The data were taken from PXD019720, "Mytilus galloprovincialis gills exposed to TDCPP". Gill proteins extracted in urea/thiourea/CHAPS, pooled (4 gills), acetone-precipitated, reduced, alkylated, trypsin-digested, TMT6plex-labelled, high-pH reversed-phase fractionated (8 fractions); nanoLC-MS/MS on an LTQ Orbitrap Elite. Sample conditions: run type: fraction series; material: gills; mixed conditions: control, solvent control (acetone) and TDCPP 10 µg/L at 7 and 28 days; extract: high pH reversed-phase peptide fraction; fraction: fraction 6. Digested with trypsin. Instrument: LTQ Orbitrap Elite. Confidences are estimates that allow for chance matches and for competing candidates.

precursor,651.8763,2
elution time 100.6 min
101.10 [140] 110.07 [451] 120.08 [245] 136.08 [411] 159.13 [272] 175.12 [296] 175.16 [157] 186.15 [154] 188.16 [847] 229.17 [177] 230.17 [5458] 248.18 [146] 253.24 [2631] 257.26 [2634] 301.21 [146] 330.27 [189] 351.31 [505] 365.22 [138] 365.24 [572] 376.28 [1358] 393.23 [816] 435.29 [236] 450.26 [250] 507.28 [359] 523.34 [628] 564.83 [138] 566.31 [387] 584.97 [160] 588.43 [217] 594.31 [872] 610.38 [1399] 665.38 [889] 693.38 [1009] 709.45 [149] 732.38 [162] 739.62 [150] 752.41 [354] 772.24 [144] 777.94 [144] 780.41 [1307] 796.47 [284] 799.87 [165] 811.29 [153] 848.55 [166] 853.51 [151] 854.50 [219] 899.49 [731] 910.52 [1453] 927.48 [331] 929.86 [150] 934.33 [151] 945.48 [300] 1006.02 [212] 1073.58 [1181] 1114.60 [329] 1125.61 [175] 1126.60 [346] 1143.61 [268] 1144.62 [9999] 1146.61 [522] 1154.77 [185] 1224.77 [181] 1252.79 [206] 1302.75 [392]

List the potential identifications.
- [+229.1629]-YGGSVSFK[+229.1629] | 0.99

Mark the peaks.
120.08 F immonium; 136.08 Y immonium; 230.17 cleaved tag; 365.24 a1; 376.28 y1; 393.23 b1; 450.26 b2; 507.28 b3; 523.34 y2; 566.31 a4; 594.31 b4; 610.38 y3; 665.38 a5; 693.38 b5; 709.45 y4; 780.41 b6; 796.47 y5; 853.51 y6; 899.49 a7; 910.52 y7; 927.48 b7; 1302.75 p

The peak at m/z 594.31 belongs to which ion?
The peak at m/z 594.31 is the ion b4, which here means the first 4 residues (YGGS), charge 1+.

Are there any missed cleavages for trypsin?
There are none.

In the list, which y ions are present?
y1, y2, y3, y4, y5, y6 and y7.